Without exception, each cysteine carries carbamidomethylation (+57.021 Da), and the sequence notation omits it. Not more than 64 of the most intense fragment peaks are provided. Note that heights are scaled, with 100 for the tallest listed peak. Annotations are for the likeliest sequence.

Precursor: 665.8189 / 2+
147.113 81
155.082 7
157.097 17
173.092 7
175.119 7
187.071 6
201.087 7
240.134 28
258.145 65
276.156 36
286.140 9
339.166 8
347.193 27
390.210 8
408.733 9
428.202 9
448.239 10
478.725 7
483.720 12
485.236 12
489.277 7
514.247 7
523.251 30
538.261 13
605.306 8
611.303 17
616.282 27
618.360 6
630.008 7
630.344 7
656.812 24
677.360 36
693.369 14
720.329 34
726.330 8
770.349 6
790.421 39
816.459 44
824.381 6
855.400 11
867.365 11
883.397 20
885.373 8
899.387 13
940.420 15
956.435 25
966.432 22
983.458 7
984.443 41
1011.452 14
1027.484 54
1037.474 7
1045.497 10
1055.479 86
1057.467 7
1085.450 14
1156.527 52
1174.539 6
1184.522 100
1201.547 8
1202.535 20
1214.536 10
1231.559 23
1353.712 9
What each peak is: y1 +K at 147.11; y2 +E at 276.16; y3 +A at 347.19; y4 +T at 448.24; y5 +Y at 611.30; y6 +D at 726.33; y8 +YR at 1045.50; y8 2+ at 523.25; y9 +E at 1174.54; y10 +G at 1231.56; y10 2+ at 616.28; b2 +VG at 157.10; b3 +E at 286.14; b5 +YR at 605.31; b6 +D at 720.33; b7 +Y at 883.40; b8 +T at 984.44; b9 +A at 1055.48; b10 +E at 1184.52; y8-H2O at 1027.48; y8-H2O 2+ at 514.25; y9-H2O at 1156.53; y10-NH3 at 1214.54; b8-H2O at 966.43; b8-H2O 2+ at 483.72; b9-H2O at 1037.47; a3 at 258.15; a7 at 855.40; parent-H2O 2+ at 656.81; int TA-H2O at 155.08; int TA at 173.09; int GE at 187.07; int AE at 201.09
First choice: VGEYRDYTAEK, 0.99
PTMs: none | Monoisotopic mass: 1329.6201 Da | Intensity explained: 68% | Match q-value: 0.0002 | Taxon: Arabidopsis thaliana | Observed mass: 1329.623 Da | Order not fixed by the main ion series: Y4-R5

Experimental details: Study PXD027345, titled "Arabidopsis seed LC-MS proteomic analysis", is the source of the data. Organism(s): Arabidopsis thaliana. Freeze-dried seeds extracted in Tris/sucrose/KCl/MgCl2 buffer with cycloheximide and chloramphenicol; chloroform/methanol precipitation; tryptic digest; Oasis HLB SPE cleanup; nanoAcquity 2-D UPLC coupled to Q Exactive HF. Recorded for this sample: strain: Columbia-0; material: germinating seeds; genotype: wild type; extract: total protein, chloroform/methanol precipitation, tryptic digest. Proteolysis: trypsin. Precursors were fragmented using HCD; instrument: Q Exactive HF.